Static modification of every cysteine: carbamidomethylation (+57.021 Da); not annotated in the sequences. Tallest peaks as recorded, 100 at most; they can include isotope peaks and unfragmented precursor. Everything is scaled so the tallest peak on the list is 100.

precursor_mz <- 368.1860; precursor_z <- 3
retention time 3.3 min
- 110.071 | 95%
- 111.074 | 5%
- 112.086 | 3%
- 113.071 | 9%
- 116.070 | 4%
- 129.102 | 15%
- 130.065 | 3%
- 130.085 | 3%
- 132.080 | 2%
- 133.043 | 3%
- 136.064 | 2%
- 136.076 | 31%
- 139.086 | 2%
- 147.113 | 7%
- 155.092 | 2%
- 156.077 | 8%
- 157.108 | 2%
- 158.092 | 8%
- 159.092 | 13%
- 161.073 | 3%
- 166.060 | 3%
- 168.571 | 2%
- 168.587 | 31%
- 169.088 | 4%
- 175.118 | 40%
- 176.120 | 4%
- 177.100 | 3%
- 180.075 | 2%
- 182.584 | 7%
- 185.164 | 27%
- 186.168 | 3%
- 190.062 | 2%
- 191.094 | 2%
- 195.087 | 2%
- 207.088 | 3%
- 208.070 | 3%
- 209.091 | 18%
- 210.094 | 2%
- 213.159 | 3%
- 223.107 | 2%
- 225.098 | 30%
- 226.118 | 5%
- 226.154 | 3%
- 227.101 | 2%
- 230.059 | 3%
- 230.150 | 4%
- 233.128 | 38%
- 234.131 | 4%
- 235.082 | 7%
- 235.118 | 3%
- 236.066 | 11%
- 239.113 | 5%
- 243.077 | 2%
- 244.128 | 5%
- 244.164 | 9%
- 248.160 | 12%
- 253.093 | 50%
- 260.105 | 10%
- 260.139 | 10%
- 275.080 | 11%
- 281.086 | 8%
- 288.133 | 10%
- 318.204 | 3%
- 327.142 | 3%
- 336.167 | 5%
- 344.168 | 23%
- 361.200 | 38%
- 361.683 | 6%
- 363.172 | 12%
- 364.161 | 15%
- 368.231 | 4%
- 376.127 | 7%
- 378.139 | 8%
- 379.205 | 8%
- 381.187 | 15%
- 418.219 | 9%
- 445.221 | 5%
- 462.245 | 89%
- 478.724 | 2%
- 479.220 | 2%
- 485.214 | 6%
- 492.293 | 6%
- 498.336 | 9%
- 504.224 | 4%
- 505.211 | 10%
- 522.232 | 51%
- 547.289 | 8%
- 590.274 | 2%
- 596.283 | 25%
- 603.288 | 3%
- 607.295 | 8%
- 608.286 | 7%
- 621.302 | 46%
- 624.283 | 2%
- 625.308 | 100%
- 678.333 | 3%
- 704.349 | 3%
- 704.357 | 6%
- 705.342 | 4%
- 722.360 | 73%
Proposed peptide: KDHPYTWR 0.99
Formula: C51H71N15O13; Monoisotopic mass: 1101.5356 Da; Precursor mass error: +0.5 ppm; Intensity explained: 56%; Cleavages seen: 6 of 7; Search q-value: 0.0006; Neutral mass: 1101.536 Da; Residues whose order the peaks leave open: K1-D2
Matched peaks:
625.308	y4
110.071	imm H
462.245	y3
722.360	y5
253.093	int. DH
175.118	y1
361.200	y2
136.076	imm Y
225.098	int. DH-CO
344.168	y2-NH3
381.187	b3
364.161	b3-NH3
159.092	imm W
288.133	int. TW
260.139	int. TW-CO
607.295	y4-H2O
158.092	y1-NH3
608.286	y4-NH3
182.584	b3-NH3++
361.683	y5++
244.128	b2
226.118	b2-H2O
445.221	y3-NH3
111.074	imm H iso1
176.120	y1 iso1
704.349	y5-H2O
235.118	int. HP
112.086	imm R-NH3
227.101	b2-NH3
157.108	y1-H2O
478.724	y7-H2O++

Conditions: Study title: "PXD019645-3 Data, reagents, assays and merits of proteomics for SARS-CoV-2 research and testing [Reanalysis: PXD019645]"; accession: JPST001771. The sample: material: cells. Cleavage enzyme: trypsin. The data come from Orbitrap Fusion Lumos.